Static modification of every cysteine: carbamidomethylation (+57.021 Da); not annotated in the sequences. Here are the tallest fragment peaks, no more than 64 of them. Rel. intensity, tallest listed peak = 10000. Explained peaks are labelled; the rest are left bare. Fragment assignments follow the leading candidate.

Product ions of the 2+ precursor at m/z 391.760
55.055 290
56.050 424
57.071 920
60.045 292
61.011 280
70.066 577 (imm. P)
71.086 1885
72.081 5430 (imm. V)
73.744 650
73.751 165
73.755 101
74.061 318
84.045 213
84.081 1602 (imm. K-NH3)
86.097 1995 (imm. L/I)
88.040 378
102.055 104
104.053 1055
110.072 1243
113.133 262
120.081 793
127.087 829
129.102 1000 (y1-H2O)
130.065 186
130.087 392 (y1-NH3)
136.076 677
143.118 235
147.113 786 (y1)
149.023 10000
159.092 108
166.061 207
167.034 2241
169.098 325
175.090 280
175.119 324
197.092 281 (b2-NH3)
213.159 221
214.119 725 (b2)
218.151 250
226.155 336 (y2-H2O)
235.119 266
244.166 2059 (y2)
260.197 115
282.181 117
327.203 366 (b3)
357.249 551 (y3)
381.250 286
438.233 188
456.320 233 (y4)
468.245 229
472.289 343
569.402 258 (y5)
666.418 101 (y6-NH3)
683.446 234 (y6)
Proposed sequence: VNLVLPK
Chance of being right: 99%
Not ruled out: none close
Calculated monoisotopic mass: 781.5062 Da
Backbone bonds with an ion: 6 of 6
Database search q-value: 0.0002
Neutral mass: 781.505 Da
Order not shown by the fragments: none

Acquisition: Derived from Nematostella vectensis. Digestion: trypsin. The measurements used Q Exactive as the mass spectrometer and HCD for fragmentation.